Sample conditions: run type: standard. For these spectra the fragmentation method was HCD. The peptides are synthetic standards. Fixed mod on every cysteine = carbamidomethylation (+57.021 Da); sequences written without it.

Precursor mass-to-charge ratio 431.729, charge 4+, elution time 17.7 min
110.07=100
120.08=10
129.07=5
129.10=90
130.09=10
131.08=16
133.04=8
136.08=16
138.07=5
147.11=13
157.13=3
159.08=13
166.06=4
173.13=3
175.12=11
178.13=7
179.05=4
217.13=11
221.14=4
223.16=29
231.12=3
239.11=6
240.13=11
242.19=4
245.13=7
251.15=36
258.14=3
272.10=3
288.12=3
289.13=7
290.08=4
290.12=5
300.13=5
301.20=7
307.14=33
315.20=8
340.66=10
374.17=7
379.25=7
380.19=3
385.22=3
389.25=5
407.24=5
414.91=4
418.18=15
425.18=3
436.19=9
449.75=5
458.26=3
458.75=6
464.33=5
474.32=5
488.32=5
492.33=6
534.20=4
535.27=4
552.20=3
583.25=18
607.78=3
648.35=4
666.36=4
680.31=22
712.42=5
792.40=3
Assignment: HLKIHTGEKPFECK
How sure: near certain
Competing matches: -
PTMs: only the fixed ones
Calculated monoisotopic mass: 1722.8876 Da
Matched intensity: 80%
Bond coverage: 10 of 13
Annotated peaks:
- imm(H), 110.07
- imm(F), 120.08
- y1-H2O, 129.10
- y1-NH3, 130.09
- internal TG-CO, 131.08
- imm(C(cam)), 133.04
- y1, 147.11
- internal TG, 159.08
- internal PF-CO, 217.13
- a2, 223.16
- internal HT, 239.11
- internal EK-H2O, 240.13
- internal LK, 242.19
- internal PF, 245.13
- b2, 251.15
- internal EK, 258.14
- internal TGE, 288.12
- y2-H2O, 289.13
- internal EC, 290.08
- y2-NH3, 290.12
- y2, 307.14
- b5++, 315.20
- y5++, 340.66
- b3, 379.25
- b7-H2O++, 385.22
- y3-H2O, 418.18
- internal HTGE, 425.18
- y3, 436.19
- b8-H2O++, 449.75
- b8++, 458.75
- a4, 464.33
- b4-H2O, 474.32
- b4, 492.33
- internal PFEC, 534.20
- y4, 583.25
- y10-H2O++, 607.78
- y5, 680.31